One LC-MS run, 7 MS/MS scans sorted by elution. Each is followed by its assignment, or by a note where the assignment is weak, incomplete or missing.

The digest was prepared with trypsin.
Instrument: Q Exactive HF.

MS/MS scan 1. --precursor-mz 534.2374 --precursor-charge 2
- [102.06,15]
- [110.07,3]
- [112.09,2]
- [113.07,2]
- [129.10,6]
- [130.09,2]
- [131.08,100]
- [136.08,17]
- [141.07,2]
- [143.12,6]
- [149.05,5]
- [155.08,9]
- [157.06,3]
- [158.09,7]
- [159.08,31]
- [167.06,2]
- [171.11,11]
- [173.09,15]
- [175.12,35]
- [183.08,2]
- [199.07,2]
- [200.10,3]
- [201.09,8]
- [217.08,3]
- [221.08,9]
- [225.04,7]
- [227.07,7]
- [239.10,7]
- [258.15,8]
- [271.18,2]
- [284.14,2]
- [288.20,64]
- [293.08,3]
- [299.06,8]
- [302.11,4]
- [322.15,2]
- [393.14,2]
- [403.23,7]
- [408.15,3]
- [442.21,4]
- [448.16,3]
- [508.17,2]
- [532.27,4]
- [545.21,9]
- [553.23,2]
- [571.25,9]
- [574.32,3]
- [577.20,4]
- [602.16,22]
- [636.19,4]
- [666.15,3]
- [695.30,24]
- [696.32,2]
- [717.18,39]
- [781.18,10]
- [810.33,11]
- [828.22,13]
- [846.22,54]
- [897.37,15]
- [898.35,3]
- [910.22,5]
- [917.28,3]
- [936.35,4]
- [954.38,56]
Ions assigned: 175.12 -> y_1, 288.20 -> y_2, 403.23 -> y_3, 532.27 -> y_4, 695.30 -> y_5, 810.33 -> y_6, 897.37 -> y_7, 954.38 -> y_8, 171.11 -> b_2, 158.09 -> y_1-NH3, 271.18 -> y_2-NH3, 143.12 -> a_2, 102.06 -> imm. E, 112.09 -> imm. R-NH3
Candidates, best first: {"LGSDM[Dioxidation]EDLR": "90%"}
Mods: dioxidation on M5
Calculated monoisotopic mass: 1066.4601 Da
Mass error: +0.1 ppm
Order not fixed by the main ion series: none

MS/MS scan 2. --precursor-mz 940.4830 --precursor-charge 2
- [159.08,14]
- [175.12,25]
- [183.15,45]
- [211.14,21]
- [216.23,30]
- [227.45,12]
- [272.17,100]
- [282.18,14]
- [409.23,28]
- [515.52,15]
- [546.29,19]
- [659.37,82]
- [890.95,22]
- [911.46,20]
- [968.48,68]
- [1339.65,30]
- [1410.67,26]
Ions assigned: 175.12 -> y_1, 272.17 -> y_2, 409.23 -> y_3, 546.29 -> y_4, 659.37 -> y_5, 911.46 -> y_7, 968.48 -> y_8, 1339.65 -> y_12, 159.08 -> b_2, 183.15 -> int. PI-CO, 211.14 -> int. PI, 282.18 -> int. PIA
Candidates, best first: {"SATPIANGSLGHDIHHPR": "99%"}
Mods: none
Calculated monoisotopic mass: 1878.9449 Da
Mass error: +3.5 ppm
Order not fixed by the main ion series: S1-A2, T3-A6, N7-L10, H12-D13

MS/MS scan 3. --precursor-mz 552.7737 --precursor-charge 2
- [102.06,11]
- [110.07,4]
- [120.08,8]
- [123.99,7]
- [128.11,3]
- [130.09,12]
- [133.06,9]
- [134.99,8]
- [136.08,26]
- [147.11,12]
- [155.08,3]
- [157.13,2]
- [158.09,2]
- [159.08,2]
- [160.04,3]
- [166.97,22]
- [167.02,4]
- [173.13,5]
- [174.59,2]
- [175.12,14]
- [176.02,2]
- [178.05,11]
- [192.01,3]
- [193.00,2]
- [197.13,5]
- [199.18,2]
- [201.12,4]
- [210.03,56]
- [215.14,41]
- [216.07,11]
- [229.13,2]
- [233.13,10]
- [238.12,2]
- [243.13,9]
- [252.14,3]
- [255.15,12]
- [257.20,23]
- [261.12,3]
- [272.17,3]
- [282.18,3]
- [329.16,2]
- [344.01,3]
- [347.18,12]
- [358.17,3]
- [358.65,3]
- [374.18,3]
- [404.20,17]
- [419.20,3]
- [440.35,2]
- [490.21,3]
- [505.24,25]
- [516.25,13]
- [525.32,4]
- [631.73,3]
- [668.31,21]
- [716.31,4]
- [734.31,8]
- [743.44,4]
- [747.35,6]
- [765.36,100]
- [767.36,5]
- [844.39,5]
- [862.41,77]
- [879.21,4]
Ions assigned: 147.11 -> y_1, 347.18 -> y_3, 404.20 -> y_4, 505.24 -> y_5, 668.31 -> y_6, 765.36 -> y_7, 862.41 -> y_8, 243.13 -> b_2, 130.09 -> y_1-NH3, 329.16 -> y_3-H2O, 747.35 -> y_7-H2O, 374.18 -> y_7-H2O(2+), 844.39 -> y_8-H2O, 215.14 -> a_2, 155.08 -> int. GP, 159.08 -> int. TG, 233.13 -> int. PY-CO, 261.12 -> int. PY, 419.20 -> int. PYTG, 516.25 -> int. PPYTG, 102.06 -> imm. E, 136.08 -> imm. Y
Candidates, best first: {"LEPPYTGPCK": "90%"}

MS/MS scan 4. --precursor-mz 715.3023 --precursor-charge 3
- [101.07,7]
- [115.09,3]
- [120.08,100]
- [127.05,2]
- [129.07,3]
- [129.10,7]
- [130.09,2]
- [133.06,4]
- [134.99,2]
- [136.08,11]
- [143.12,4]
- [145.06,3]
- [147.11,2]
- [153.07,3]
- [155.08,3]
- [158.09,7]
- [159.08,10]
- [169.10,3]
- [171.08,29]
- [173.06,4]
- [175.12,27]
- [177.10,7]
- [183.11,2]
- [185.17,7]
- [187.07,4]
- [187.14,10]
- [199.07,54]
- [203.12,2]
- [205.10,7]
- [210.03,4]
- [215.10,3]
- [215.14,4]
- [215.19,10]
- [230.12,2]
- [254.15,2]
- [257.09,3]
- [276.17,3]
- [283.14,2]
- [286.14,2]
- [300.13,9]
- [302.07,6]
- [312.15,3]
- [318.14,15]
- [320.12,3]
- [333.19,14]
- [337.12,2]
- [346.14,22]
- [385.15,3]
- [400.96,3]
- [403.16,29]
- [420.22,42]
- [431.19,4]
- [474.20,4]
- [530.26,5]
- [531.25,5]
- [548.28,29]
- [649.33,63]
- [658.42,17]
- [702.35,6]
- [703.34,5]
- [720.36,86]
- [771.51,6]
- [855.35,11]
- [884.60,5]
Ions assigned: 175.12 -> y_1, 276.17 -> y_2, 333.19 -> y_3, 420.22 -> y_4, 548.28 -> y_5, 649.33 -> y_6, 720.36 -> y_7, 199.07 -> b_2, 346.14 -> b_3, 403.16 -> b_4, 474.20 -> b_5, 158.09 -> y_1-NH3, 530.26 -> y_5-H2O, 531.25 -> y_5-NH3, 702.35 -> y_7-H2O, 703.34 -> y_7-NH3, 385.15 -> b_4-H2O, 171.08 -> a_2, 318.14 -> a_3, 127.05 -> int. SG-H2O, 129.07 -> int. GA, 145.06 -> int. SG, 159.08 -> int. AS, 177.10 -> int. GF-CO, 187.07 -> int. DA, 205.10 -> int. GF, 215.10 -> int. VD, 286.14 -> int. VDA, 101.07 -> imm. Q, 120.08 -> imm. F
Candidates, best first: {"[+26.0157]-DGFGASGSCEVDAVCATQSGTR": "40%"}

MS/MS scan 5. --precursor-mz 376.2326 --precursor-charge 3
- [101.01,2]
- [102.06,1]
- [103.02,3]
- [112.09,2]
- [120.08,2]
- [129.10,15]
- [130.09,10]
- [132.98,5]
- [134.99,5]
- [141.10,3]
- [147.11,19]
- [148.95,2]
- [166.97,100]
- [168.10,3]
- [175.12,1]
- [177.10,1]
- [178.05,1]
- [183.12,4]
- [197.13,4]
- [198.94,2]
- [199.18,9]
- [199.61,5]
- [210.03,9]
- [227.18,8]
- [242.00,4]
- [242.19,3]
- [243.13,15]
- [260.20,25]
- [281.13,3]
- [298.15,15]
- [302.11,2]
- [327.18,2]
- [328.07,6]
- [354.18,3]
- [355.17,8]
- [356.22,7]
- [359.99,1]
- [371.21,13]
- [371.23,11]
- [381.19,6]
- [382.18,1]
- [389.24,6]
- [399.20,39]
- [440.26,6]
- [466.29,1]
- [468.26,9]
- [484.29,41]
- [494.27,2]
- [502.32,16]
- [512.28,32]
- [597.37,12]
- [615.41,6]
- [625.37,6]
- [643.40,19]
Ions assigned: 147.11 -> y_1, 260.20 -> y_2, 389.24 -> y_3, 502.32 -> y_4, 615.41 -> y_5, 183.12 -> b_1, 298.15 -> b_2, 399.20 -> b_3, 512.28 -> b_4, 625.37 -> b_5, 129.10 -> y_1-H2O, 130.09 -> y_1-NH3, 242.19 -> y_2-H2O, 371.23 -> y_3-H2O, 281.13 -> b_2-NH3, 381.19 -> b_3-H2O, 382.18 -> b_3-NH3, 494.27 -> b_4-H2O, 371.21 -> a_3, 484.29 -> a_4, 597.37 -> a_5, 356.22 -> int. LLE, 102.06 -> imm. E, 112.09 -> imm. R-NH3
Candidates, best first: {"[Delta:H(2)C(2)]-RDTLLLELK": "90%"}
Mods: an acetaldehyde adduct on the N-terminus
Calculated monoisotopic mass: 1125.6758 Da
Mass error: +0.2 ppm
Order not fixed by the main ion series: none

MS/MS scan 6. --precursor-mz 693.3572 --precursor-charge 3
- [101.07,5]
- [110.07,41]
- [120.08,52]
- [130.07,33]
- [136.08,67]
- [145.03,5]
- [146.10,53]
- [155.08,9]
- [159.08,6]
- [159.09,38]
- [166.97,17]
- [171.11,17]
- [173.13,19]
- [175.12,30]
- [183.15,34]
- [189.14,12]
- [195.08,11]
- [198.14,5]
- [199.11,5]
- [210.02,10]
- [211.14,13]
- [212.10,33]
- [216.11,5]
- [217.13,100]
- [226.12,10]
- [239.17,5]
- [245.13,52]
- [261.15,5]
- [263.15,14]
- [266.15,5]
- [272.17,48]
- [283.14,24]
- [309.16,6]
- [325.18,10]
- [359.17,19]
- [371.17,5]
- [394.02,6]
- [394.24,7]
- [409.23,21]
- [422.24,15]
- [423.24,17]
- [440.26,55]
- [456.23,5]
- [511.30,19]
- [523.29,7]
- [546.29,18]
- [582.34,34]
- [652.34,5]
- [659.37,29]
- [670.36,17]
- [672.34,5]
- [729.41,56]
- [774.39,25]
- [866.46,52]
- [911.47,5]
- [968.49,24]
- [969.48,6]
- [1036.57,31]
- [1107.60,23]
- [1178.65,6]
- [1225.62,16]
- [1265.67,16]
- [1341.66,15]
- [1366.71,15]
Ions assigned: 175.12 -> y_1, 440.26 -> y_4, 511.30 -> y_5, 582.34 -> y_6, 729.41 -> y_7, 866.46 -> y_8, 1036.57 -> y_10, 1107.60 -> y_11, 1178.65 -> y_12, 1265.67 -> y_13, 1366.71 -> y_14, 245.13 -> b_2, 359.17 -> b_3, 456.23 -> b_4, 423.24 -> y_4-NH3, 146.10 -> a_1, 217.13 -> a_2, 159.08 -> int. SA, 171.11 -> int. GI, 212.10 -> int. NP, 266.15 -> int. APP, 283.14 -> int. ANP, 110.07 -> imm. H, 120.08 -> imm. F
Candidates, best first: {"[Delta:H(2)C(2)]-FANPNAATSAAGIHFAAPPAR": "85%"}
Mods: an acetaldehyde adduct on the N-terminus
Calculated monoisotopic mass: 2077.0494 Da
Mass error: +0.2 ppm
Order not fixed by the main ion series: F1-A2, N5-A7, G12-I13, P18-A20

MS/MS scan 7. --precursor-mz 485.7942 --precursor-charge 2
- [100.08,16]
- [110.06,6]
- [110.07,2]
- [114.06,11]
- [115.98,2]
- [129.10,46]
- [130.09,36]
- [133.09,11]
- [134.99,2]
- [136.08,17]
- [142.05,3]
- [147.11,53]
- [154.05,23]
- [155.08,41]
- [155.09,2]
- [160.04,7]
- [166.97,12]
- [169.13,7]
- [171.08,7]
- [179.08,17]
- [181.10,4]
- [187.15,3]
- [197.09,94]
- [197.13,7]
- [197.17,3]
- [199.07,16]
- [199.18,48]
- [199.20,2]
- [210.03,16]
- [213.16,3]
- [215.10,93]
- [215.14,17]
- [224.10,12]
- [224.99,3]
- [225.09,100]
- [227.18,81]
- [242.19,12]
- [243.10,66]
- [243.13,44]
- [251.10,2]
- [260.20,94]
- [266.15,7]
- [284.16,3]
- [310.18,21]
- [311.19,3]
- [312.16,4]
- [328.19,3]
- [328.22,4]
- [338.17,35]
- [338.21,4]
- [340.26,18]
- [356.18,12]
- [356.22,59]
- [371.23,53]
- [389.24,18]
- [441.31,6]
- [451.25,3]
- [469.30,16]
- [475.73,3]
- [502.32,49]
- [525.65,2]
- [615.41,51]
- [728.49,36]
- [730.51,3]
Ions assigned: 147.11 -> y_1, 260.20 -> y_2, 389.24 -> y_3, 502.32 -> y_4, 615.41 -> y_5, 728.49 -> y_6, 142.05 -> b_1, 243.10 -> b_2, 356.18 -> b_3, 129.10 -> y_1-H2O, 130.09 -> y_1-NH3, 242.19 -> y_2-H2O, 371.23 -> y_3-H2O, 225.09 -> b_2-H2O, 338.17 -> b_3-H2O, 451.25 -> b_4-H2O, 114.06 -> a_1, 215.10 -> a_2, 328.19 -> a_3, 187.15 -> int. TL-CO, 197.13 -> int. TL-H2O, 199.18 -> int. LL-CO, 215.14 -> int. TL, 227.18 -> int. LL, 243.13 -> int. LE, 328.22 -> int. TLL, 340.26 -> int. LLL, 441.31 -> int. TLLL, 469.30 -> int. LLLE
Candidates, best first: {"[Delta:H(2)C(2)]-DTLLLELK": "85%"}
Mods: an acetaldehyde adduct on the N-terminus
Calculated monoisotopic mass: 969.5746 Da
Mass error: -0.8 ppm
Order not fixed by the main ion series: none